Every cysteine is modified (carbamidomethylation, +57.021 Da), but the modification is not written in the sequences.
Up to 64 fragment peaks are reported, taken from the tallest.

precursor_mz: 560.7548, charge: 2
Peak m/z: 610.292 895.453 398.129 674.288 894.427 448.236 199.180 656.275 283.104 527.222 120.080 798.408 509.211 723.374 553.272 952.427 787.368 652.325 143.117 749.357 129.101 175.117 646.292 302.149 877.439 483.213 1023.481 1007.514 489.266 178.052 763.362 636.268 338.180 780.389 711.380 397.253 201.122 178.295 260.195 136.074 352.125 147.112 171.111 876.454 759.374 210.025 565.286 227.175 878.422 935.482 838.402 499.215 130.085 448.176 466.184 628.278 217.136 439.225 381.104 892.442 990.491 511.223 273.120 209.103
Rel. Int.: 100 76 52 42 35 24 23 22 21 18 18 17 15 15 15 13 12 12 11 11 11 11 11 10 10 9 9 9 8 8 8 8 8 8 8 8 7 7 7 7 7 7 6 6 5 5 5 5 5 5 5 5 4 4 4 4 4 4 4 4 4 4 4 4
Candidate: (pyro)-QGNDIGSQYR - near certain
Mods: cyclisation to pyroglutamate on the N-terminus
Formula: C46H69N15O18
Bond coverage: 6 of 9
Fragment ions: immonium Y at 136.074, y1 at 175.117, int(GSQ) at 273.120, b3 at 283.104, y2 at 338.180, b4-NH3 at 381.104, b4 at 398.129, y4 at 553.272, y5 at 610.292, y6 at 723.374, y7 at 838.402

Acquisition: Proteins were proteolysed with trypsin. Fragmentation was carried out by HCD, with LTQ Orbitrap Elite as the instrument.